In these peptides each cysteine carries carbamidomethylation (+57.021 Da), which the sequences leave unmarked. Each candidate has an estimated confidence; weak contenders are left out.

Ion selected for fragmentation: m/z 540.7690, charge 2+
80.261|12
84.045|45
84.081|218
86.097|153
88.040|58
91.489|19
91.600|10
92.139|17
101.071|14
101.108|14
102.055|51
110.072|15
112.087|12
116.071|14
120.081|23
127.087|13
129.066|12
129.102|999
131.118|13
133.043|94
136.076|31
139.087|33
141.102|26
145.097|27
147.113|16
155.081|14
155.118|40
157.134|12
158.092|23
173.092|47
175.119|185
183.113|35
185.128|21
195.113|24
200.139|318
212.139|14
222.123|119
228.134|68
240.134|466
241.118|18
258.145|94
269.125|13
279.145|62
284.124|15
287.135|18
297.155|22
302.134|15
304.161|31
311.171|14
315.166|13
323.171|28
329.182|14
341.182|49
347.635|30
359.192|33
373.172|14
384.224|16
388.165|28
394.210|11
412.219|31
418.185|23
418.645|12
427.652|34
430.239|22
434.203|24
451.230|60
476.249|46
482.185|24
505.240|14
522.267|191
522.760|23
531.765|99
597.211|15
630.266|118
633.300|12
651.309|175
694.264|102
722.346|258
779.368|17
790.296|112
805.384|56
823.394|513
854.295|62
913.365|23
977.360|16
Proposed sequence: EKTAEAFER
Match confidence: 0.99
Also possible: none close
Modified residues: none
Calculated mass: 1079.5247 Da
Error: -1.2 ppm
Cleavages seen: 8 of 8
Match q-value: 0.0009
Taxon: Acetivibrio thermocellus
Neutral mass: 1079.523 Da
Peak annotations: 823.394 = y7; 240.134 = b2-H2O; 722.346 = y6; 84.081 = immonium K-NH3; 522.267 = y4; 175.119 = y1; 651.309 = y5; 531.765 = p-H2O++; 258.145 = b2; 451.230 = y3; 805.384 = y7-H2O; 102.055 = a1; 341.182 = b3-H2O; 173.092 = internal TA; 476.249 = y8++; 84.045 = immonium E-H2O; 359.192 = b3; 304.161 = y2; 412.219 = b4-H2O; 145.097 = internal TA-CO; 434.203 = y3-NH3; 158.092 = y1-NH3; 120.081 = immonium F; 241.118 = b2-NH3; 287.135 = y2-NH3; 302.134 = internal TAE; 284.124 = internal TAE-H2O; 373.172 = internal TAEA; 505.240 = y4-NH3; 155.081 = internal TA-H2O; 101.108 = immonium K; 112.087 = immonium R-NH3; 633.300 = y5-H2O
Another precursor seems to contribute: NICPDCM(+15.99)R, 2+, precursor 541.21. Ions: 228.134 = b2; 388.165 = b3; 482.185 = y3; 597.211 = y4; 694.264 = y5; 854.295 = y6

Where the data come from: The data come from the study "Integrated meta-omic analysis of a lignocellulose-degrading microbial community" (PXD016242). Recorded for this sample: organism: SEM1b microbial consortium (Ruminiclostridium thermocellum, Coprothermobacter proteolyticus, Methanothermobacter thermautotrophicus and others); material: cells from culture; medium: spruce cellulose medium; time: 23 h. The protein sample was treated with trypsin for digestion. Spectra from Q Exactive, fragmentation method HCD.